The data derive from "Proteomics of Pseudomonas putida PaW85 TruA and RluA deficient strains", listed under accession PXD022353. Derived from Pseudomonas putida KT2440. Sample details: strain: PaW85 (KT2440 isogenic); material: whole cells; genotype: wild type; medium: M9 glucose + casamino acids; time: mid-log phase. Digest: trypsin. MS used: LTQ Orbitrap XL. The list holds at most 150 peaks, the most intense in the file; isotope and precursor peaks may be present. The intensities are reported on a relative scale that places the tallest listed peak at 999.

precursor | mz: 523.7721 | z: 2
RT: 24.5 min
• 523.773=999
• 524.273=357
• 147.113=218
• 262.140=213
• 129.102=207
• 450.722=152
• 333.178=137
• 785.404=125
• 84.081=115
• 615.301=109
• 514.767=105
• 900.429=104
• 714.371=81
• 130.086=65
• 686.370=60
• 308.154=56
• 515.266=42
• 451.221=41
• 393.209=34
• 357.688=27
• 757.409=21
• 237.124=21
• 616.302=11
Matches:
  TYRGHVADK	confident
Precursor error: -0.8 ppm
Intensity explained: 100%
Bond coverage: 4 of 8
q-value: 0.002
Precursor neutral mass: 1045.530 Da
Order not fixed by the main ion series: T1-H5
Identified fragments: 84.081 is immonium K-NH3, 129.102 is y1-H2O, 130.086 is y1-NH3, 147.113 is y1, 237.124 is a2, 262.140 is y2, 308.154 is b5++, 333.178 is y3, 357.688 is b6++, 393.209 is b7++, 450.722 is b8++, 451.221 is b8++ M+1, 514.767 is prec-H2O++, 515.266 is prec-H2O++ M+1, 523.773 is prec++, 524.273 is prec++ M+1, 615.301 is b5, 616.302 is b5 M+1, 686.370 is a6, 714.371 is b6, 757.409 is a7, 785.404 is b7, 900.429 is b8